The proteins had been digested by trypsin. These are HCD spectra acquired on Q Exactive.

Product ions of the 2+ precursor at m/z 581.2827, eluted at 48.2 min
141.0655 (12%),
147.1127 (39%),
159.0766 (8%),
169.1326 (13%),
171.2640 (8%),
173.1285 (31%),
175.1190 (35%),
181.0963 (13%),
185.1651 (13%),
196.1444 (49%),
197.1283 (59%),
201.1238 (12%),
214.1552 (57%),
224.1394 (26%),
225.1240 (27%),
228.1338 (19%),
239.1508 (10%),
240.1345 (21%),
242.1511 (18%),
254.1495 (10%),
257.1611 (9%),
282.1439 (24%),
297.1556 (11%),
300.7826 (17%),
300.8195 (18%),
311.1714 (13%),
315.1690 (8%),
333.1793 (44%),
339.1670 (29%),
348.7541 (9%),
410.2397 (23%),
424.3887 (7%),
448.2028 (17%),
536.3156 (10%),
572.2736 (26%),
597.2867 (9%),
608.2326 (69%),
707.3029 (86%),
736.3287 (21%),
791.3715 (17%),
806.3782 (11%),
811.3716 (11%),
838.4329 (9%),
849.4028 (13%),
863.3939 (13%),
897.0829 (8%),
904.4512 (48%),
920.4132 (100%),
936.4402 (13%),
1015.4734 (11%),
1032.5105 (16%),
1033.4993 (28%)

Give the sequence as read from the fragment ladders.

The precursor's neutral mass is 1160.551 Da, given m/z 581.2827 and charge 2+.

y series, C-terminal end first, starting from the mass of water plus a proton (19.018):
y1 147.1127: +128.0949 = K
y 333.1793: +186.0666 = a mass that would fit W, or A + D, or E + G
y 448.2028: +115.0235 = D
y 608.2326: +160.0298 = C(+57.02)
y 707.3029: +99.0703 = V
y 806.3782: +99.0753 = V
y 863.3939: +57.0157 = G
y 920.4132: +57.0193 = G
y 1033.4993: +113.0861 = L/I
Beyond the last y ion, up to the whole peptide (MH+): 128.06 = Q

Combined: QLGGVVC(+57.02)D[gap 186.0666]K. These steps give only the mass of each gap. L stands for leucine or isoleucine, which have the same mass.

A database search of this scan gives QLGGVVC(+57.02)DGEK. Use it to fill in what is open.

Gap 186.0666 -> GE (186.064)
The whole peptide comes to 1160.550 Da, against 1160.551 measured.

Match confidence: high, 99%
Peak labels: 147.1127 (y_1), 214.1552 (a_2), 224.1394 (b_2-H2O), 225.1240 (b_2-NH3), 228.1338 (internal-LGG), 242.1511 (b_2), 282.1439 (b_3-NH3), 315.1690 (y_3-H2O), 333.1793 (y_3), 339.1670 (b_4-NH3), 448.2028 (y_4), 536.3156 (b_6-H2O), 572.2736 (p-H2O++), 608.2326 (y_5), 707.3029 (y_6), 806.3782 (y_7), 811.3716 (b_8-H2O), 863.3939 (y_8), 920.4132 (y_9), 1015.4734 (y_10-H2O), 1033.4993 (y_10)